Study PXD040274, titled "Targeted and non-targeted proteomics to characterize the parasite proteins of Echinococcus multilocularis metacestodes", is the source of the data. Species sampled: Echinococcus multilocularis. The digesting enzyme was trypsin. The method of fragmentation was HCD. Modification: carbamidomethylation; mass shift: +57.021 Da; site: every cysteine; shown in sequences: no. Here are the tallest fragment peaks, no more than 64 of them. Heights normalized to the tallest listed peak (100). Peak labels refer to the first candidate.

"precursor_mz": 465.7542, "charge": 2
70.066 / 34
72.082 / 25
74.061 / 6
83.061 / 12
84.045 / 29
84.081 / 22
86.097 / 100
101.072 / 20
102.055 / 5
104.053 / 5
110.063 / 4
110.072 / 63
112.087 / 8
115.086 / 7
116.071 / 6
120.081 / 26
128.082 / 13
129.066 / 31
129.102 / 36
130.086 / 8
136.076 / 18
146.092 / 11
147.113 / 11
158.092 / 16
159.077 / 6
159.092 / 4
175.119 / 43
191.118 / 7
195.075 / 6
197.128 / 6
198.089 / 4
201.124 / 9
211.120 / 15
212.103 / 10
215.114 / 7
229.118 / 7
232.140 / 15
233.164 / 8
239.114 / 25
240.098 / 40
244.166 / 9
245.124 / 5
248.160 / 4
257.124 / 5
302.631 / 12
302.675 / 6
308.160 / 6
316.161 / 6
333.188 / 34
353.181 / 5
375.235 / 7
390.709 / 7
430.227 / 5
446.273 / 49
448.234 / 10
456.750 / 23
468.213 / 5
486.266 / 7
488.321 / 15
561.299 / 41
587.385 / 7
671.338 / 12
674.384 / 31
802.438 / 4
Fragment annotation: {"175.119": "y1 +R", "232.140": "y2 +G", "333.188": "y3 +T", "446.273": "y4 +L", "561.299": "y5 +D", "674.384": "y6 +L", "802.438": "y7 +Q", "257.124": "b2 +QQ", "158.092": "y1-NH3", "215.114": "y2-NH3", "316.161": "y3-NH3", "239.114": "b2-H2O", "240.098": "b2-NH3", "353.181": "b3-NH3", "468.213": "b4-NH3", "101.072": "a1", "456.750": "p-H2O^2", "159.077": "int(TG)", "201.124": "int(LD-CO)", "229.118": "int(LD)", "74.061": "imm T", "84.045": "imm Q-NH3", "86.097": "imm L/I", "112.087": "imm R-NH3"}
Rank 1: QQLDLTGR
Match confidence: 0.99
Molecular formula: C38H67N13O14; Precursor error: +0.9 ppm; Intensity explained: 51%; Bond coverage: 7 of 7; Source protein: Serine/threonine-protein phosphatase PGAM5, mitochondrial (A0A068Y3Q2); Position in protein: 109-116; Organism: Echinococcus multilocularis; Precursor neutral mass: 929.494 Da; Stretches of unproven order: none